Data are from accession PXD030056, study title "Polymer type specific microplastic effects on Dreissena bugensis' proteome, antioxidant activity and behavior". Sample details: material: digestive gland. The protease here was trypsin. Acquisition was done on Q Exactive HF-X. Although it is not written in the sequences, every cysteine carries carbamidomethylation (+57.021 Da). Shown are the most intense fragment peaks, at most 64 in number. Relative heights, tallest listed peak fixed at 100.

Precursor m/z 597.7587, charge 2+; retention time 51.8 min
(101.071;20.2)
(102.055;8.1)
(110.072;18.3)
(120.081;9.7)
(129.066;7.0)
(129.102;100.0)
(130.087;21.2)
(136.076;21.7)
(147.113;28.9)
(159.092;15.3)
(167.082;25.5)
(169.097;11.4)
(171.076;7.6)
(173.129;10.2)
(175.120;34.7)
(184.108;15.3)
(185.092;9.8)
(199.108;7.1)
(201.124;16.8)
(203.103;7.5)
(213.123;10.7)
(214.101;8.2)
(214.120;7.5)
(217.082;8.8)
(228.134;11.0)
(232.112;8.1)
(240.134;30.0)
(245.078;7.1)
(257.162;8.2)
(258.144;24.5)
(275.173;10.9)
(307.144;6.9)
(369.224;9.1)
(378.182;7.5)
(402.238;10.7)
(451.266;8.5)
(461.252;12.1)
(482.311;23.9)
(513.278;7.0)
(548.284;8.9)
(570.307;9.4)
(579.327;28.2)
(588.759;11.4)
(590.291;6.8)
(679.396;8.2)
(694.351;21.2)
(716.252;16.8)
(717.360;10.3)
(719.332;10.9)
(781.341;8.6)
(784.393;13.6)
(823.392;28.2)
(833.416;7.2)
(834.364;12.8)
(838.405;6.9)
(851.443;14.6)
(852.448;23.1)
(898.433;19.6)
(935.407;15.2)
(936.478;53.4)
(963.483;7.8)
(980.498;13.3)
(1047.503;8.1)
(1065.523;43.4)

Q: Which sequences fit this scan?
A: QMTDEEWQK (confidence 99%)

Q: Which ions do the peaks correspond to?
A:
a1 101.071
imm. E 102.055
y1-18 129.102
y1-17 130.087
y1 147.113
imm. W 159.092
a2 232.112
y2-18 257.162
y2-17 258.144
y2 275.173
y3 461.252
p-18^2 588.759
y4 590.291
b6-18 716.252
y5 719.332
y6 834.364
y7 935.407